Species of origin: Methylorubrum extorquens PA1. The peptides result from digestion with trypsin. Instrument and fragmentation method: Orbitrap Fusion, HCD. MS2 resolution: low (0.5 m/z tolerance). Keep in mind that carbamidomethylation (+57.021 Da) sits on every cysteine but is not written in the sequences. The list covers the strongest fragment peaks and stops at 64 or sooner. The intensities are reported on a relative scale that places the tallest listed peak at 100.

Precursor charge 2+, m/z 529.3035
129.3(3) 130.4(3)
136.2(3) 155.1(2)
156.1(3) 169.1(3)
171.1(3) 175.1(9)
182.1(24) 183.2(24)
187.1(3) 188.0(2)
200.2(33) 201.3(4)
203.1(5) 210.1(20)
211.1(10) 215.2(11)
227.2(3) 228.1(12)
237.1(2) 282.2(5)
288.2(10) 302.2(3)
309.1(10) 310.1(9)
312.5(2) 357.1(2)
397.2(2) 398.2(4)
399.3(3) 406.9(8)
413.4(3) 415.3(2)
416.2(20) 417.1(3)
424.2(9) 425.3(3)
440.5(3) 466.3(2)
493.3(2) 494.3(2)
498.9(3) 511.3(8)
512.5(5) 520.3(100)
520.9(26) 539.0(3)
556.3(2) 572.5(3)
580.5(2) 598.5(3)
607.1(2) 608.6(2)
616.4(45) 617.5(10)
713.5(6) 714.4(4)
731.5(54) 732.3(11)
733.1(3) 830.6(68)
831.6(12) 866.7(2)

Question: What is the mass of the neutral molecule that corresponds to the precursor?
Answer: 1056.592 Da, calculated as (m/z − 1.00728) × 2.

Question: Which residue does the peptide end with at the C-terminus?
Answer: It is arginine (R).

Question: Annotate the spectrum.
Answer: y1 +R at 175.1 | y2 +L at 288.2 | y3 +Q at 416.2 | y5 +SL at 616.4 | y6 +D at 731.5 | y7 +V at 830.6 | b2 +QV at 228.1 | y3-H2O at 398.2 | b2-H2O at 210.1 | b3-H2O at 309.1 | b4-H2O at 424.2 | b5-H2O at 511.3 | a2 at 200.2 | precursor-H2O²⁺ at 520.3 | y3+i at 417.1 | y5+i at 617.5 | y6+i at 732.3 | y7+i at 831.6

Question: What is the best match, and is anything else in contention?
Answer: QVVDSLQLR
Confidence: almost certain, 99%